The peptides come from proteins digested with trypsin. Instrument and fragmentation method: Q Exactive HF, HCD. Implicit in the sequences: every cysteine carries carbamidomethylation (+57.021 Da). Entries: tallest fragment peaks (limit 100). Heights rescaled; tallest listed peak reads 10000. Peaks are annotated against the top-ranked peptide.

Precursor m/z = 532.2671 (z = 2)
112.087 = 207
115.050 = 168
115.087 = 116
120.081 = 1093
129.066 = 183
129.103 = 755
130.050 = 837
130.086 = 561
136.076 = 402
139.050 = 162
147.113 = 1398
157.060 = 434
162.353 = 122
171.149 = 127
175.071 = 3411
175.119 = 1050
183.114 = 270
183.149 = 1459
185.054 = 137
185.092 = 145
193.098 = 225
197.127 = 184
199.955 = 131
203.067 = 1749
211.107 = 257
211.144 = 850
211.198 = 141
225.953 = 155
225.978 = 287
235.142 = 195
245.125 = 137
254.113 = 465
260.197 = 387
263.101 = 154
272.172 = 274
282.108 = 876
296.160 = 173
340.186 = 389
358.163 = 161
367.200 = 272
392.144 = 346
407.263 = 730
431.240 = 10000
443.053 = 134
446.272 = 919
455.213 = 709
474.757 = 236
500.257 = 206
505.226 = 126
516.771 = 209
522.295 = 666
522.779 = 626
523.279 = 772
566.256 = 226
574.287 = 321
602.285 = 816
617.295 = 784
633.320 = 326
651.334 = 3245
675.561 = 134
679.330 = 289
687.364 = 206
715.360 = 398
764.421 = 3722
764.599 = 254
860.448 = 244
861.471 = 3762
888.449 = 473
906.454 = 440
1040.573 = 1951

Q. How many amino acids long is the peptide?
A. Peptide length = 9 residues.

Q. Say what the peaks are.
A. imm F 120.081, y1-H2O 129.103, y1-NH3 130.086, y1 147.113, a2 175.071, internal PL-CO 183.149, b2-H2O 185.054, internal SP 185.092, b2 203.067, internal PL 211.144, y2 260.197, internal DF 263.101, b3-H2O 282.108, internal PLE 340.186, internal LED 358.163, internal EDF 392.144, y3 407.263, y7++ 431.240, internal PLED 455.213, y8++ 474.757, internal LEDF 505.226, y4 522.295, internal PLEDF 602.285, y5-H2O 633.320, y5 651.334, y6 764.421, y7 861.471

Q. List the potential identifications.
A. DSPLEDFLK
Assignment confidence: very strong, 99%
Not ruled out: nothing close

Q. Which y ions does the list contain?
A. y1, y2, y3, y4, y5, y6, y7 and y8.

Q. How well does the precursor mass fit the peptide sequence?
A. With a calculated m/z of 532.2689, the error comes to -3.5 ppm.

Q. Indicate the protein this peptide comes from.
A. NLR-C7 (A0A6B9VR71), residues 644 to 652 (other genes whose proteins hold it: 4).